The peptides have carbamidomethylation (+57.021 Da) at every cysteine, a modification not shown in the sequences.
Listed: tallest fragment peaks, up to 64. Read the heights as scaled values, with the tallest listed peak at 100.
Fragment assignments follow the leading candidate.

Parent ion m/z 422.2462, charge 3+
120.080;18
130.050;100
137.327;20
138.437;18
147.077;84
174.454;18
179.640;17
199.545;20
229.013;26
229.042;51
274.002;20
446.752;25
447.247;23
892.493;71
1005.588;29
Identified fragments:
147.077,y1 +Q
892.493,b8
446.752,b8++
1005.588,b9 +L
130.050,y1-NH3
Possible identities:
- KHLLGVEDLLQ [strong, 90%]
PTMs: none
Elemental formula: C57H97N15O17
Calculated mass: 1263.7187 Da
Error: -1.5 ppm
Explained intensity: 57%
Bond coverage: 3 of 10
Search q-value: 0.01
Protein: Spectrin beta chain, non-erythrocytic 1 (SPTBN1, Q01082)
Protein positions: 558-568
Observed mass: 1263.717 Da

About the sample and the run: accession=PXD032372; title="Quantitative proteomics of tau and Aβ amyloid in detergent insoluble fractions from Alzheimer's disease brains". The sample originates from Homo sapiens. The protease here was Lys-N. Fragmentation was carried out by HCD, with Orbitrap Eclipse as the instrument.